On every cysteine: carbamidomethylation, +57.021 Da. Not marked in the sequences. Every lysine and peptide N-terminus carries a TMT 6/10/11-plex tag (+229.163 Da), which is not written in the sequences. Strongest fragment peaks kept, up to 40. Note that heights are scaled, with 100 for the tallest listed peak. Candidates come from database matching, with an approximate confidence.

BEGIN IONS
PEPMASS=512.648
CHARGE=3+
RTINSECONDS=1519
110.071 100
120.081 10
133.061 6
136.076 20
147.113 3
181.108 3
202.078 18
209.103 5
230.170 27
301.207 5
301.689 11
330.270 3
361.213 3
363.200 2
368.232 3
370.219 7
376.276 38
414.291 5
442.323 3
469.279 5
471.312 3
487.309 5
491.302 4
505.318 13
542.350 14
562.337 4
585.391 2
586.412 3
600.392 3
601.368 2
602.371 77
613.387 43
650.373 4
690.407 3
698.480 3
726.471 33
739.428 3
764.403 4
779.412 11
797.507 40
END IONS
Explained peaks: 376.276 is y1 +K; 505.318 is y2 +E; 602.371 is y3 +P; 301.689 is y3^2; 739.428 is y4 +H; 370.219 is y4^2; 301.207 is b1 +A; 414.291 is b2 +I; 471.312 is b3 +G; 542.350 is b4 +A; 613.387 is b5 +A; 726.471 is b6 +L; 797.507 is b7 +A; 487.309 is y2-H2O; 361.213 is y4-H2O^2; 585.391 is a5; 698.480 is a6; 181.108 is int AH-CO; 209.103 is int AH; 110.071 is immonium H; 230.170 is whole tag
Candidate: AIGAALAHPEK (confident, 99%)
Modifications: only the fixed ones
Molecular formula: C64[13C]8H120N16[15N]2O18
Monoisotopic mass: 1534.9237 Da
Cleavages seen: 10 of 10
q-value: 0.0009
Termini: one end was not made by the enzyme
Residues whose order the peaks leave open: none

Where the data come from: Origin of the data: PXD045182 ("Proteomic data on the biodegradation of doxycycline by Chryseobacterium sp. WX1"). The origin of the sample is Chryseobacterium sp. P567. Sample details: strain: WX1; material: cells; time: 24 h; medium: doxycycline degradation medium. Protease used: trypsin. Measured on Orbitrap Exploris 480 (HCD).